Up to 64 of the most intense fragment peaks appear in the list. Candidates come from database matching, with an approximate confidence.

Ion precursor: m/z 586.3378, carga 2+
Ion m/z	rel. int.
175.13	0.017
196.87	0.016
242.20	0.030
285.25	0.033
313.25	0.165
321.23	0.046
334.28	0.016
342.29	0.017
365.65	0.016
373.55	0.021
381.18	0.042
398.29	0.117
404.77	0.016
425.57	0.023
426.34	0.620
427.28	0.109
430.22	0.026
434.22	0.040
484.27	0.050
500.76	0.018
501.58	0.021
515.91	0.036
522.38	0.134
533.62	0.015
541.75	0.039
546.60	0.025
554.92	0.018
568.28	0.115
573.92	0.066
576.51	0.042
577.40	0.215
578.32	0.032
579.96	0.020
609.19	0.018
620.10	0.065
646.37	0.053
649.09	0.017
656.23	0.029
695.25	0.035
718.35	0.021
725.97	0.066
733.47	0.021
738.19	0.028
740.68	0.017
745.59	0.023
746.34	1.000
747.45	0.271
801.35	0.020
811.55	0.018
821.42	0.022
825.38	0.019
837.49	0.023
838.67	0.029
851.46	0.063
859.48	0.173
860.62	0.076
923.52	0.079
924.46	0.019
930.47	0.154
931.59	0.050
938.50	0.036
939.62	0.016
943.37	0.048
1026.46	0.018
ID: GAIALPSQISSK
Posterior probability: 99%
Elemental formula: C51H90N14O17
Monoisotopic mass: 1170.6608 Da
Backbone bonds with an ion: 7 of 11
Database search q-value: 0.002
Protein: Peptidase A1 domain-containing protein (KP509_15G063700, A0A8T2T5H7)
Protein's organism: Ceratopteris richardii
Order not shown by the fragments: G1-A2, P6-Q8, S11-K12
Ion assignments: 746.34: y7+, 426.34: b5+, 747.45: y7+ isotope, 577.40: p-H2O++, 859.48: y8+, 313.25: b4+, 930.47: y9+, 522.38: y10++, 398.29: a5+, 427.28: b5+ isotope, 860.62: y8+ isotope, 851.46: b9+, 931.59: y9+ isotope, 321.23: y3+, 434.22: y4+, 938.50: b10+, 285.25: a4+, 242.20: b3+, 430.22: y8++, 939.62: b10+ isotope

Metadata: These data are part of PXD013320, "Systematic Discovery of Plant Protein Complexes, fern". Organism of origin: Ceratopteris richardii. Sample conditions: run type: fraction series; material: frond extract; extract: native extract, size exclusion chromatography. The proteins underwent trypsin digestion. The instrument used was Orbitrap Fusion. The fragment scans are low resolution (about ±0.5 m/z).